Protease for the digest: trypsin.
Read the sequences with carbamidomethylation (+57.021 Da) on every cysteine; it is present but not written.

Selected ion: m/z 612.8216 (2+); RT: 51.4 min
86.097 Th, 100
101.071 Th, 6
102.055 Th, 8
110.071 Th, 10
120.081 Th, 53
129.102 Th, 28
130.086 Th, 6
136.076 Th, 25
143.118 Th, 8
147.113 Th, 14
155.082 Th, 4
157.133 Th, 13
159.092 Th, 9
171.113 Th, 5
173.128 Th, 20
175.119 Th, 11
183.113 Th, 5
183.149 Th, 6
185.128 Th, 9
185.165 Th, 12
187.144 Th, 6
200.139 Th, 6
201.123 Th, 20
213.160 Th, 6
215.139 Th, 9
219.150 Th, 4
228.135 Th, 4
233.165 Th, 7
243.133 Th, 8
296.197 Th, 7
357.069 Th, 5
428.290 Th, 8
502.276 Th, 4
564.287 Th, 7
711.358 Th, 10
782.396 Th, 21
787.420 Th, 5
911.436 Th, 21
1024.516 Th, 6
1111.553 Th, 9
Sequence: no reliable match
Observed mass: 1223.629 Da